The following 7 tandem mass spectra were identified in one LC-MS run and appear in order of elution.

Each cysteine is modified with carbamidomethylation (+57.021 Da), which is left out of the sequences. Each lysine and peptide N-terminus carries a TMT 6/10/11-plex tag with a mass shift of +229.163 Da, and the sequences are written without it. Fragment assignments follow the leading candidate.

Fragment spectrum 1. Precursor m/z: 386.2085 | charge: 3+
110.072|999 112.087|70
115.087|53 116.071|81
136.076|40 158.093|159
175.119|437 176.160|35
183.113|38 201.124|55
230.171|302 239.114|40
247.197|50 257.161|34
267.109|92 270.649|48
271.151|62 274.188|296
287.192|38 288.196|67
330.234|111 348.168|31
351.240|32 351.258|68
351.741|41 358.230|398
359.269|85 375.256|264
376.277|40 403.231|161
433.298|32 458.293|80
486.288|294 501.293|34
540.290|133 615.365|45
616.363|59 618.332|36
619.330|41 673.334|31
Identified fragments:
  110.072 immonium H
  112.087 immonium R-NH3
  158.093 y1-NH3
  175.119 y1
  230.171 whole tag
  239.114 HE-CO internal
  257.161 y2-NH3
  267.109 HE internal
  270.649 y4++
  274.188 y2
  330.234 a1
  358.230 b1
  403.231 y3
  458.293 a2
  486.288 b2
  540.290 y4
Leading candidate: QQMHEVR
Conf.: very strong
Modifications: only the fixed ones | Precursor error: +1.3 ppm | Matched intensity: 73% | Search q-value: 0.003 | Protein's organism: Saccharomyces cerevisiae | Neutral mass: 1155.604 Da

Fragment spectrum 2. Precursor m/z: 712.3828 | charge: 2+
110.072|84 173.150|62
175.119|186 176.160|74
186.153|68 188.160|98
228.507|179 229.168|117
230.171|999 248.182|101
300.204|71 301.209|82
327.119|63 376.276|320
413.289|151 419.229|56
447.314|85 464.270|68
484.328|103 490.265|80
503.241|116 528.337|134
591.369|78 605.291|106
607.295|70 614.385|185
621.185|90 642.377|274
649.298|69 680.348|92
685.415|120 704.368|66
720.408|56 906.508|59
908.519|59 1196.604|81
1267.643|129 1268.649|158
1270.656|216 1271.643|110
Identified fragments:
  230.171 whole tag
  376.276 y1
  419.229 a2
  447.314 y2
  490.265 a3
  591.369 y4
  605.291 b4
  704.368 b5
  720.408 y5
  906.508 y7
Leading candidate: GCASVEGSAK
Conf.: very strong
Modifications: only the fixed ones | Precursor error: -2.3 ppm | Matched intensity: 36% | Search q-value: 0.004 | Protein's organism: Saccharomyces cerevisiae | Neutral mass: 1422.751 Da

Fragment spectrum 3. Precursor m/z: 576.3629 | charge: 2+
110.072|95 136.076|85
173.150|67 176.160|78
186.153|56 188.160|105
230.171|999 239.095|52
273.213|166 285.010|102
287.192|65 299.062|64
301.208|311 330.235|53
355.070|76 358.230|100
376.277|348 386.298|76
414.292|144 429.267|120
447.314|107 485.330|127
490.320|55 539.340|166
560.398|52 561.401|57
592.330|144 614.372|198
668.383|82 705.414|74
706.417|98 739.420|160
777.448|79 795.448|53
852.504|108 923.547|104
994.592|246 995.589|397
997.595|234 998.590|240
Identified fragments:
  136.076 immonium Y
  230.171 whole tag
  287.192 b1
  330.235 a2
  358.230 b2
  376.277 y1
  429.267 b3
  447.314 y2
  560.398 y3
  592.330 b4
  705.414 b5
Leading candidate: GAAYLAK
Conf.: very strong
Modifications: only the fixed ones | Precursor error: -0.3 ppm | Matched intensity: 36% | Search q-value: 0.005 | Neutral mass: 1150.711 Da

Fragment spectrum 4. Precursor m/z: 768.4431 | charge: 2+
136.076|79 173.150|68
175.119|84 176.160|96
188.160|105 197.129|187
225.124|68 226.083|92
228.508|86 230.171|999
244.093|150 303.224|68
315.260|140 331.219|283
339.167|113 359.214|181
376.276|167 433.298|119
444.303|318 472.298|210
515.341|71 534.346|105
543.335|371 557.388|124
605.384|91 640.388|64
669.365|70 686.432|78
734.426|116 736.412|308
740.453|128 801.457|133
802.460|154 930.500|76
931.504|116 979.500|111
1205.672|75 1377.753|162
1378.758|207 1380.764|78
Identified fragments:
  230.171 whole tag
  303.224 a1
  331.219 b1
  376.276 y1
  433.298 y2
  444.303 b2
  534.346 y3
  557.388 b3
  605.384 y4
  686.432 b4
  734.426 y5
  801.457 b5
  802.460 b5 M+1
  930.500 b6
  931.504 b6 M+1
Leading candidate: TLIEDEATGK isolated at M+1
Conf.: very strong
Modifications: only the fixed ones | Matched intensity: 47% | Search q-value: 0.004 | Protein's organism: Saccharomyces cerevisiae | Neutral mass: 1534.872 Da (M+1 peak)

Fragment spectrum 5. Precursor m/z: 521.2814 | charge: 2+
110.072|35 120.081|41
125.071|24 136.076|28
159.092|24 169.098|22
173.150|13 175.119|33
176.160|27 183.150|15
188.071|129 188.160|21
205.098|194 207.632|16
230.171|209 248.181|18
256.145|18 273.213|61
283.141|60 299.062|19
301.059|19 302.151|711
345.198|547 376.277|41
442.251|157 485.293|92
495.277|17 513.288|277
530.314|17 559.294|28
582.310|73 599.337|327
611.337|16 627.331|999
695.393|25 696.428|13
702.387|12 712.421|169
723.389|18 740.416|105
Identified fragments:
  159.092 immonium W
  169.098 PA internal
  205.098 y1
  230.171 whole tag
  283.141 PAN internal
  302.151 y2
  345.198 b1
  442.251 b2
  485.293 a3
  495.277 b3-H2O
  513.288 b3
  599.337 a4
  627.331 b4
  712.421 a5
  723.389 b5-NH3
  740.416 b5
Leading candidate: DPANLPW
Conf.: very strong
Modifications: only the fixed ones | Precursor error: -1.1 ppm | Matched intensity: 84% | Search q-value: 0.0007 | Neutral mass: 1040.548 Da

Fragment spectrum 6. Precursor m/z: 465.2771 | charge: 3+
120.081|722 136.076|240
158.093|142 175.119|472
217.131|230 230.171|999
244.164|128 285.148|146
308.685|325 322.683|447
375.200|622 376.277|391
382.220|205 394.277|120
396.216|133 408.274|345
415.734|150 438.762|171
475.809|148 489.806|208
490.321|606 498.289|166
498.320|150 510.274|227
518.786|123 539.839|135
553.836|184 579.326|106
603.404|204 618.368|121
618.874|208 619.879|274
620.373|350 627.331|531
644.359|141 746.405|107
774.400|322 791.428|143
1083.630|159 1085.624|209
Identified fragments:
  120.081 immonium F
  230.171 whole tag
  322.683 b3++
  376.277 y1
  396.216 b4++
  490.321 y2
  498.289 b2-NH3
  603.404 y3
  627.331 b3-NH3
  644.359 b3
  774.400 b4-NH3
  791.428 b4
Leading candidate: REEFINK
Conf.: strong
Modifications: only the fixed ones | Precursor error: -2.6 ppm | Matched intensity: 44% | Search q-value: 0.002 | Neutral mass: 1392.809 Da

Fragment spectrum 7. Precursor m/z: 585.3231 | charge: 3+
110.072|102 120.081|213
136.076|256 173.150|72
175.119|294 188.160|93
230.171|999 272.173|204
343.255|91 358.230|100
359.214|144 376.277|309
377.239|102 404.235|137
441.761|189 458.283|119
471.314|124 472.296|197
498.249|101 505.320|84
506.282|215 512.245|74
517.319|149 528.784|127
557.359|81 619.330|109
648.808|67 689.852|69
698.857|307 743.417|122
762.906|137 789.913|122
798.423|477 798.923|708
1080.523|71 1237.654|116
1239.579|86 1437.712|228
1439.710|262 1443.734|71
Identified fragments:
  230.171 whole tag
  376.277 y1
  404.235 b2
  441.761 y5++
  505.320 y2
  506.282 y6++
  517.319 b3
  619.330 y8++
  743.417 b5
  1237.654 y8
Leading candidate: SSLPEEELIEK and a sodium ion in place of a proton (+21.982 Da), position not fixed by the fragments
Conf.: strong
Protein's organism: Saccharomyces cerevisiae | Neutral mass: 1752.947 Da

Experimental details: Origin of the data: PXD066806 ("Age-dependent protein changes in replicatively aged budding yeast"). This sample is of Saccharomyces cerevisiae origin. Experimental condition: strain: BY4743 (diploid); material: isolated nuclei. The peptides result from digestion with trypsin. MS instrument: Q Exactive.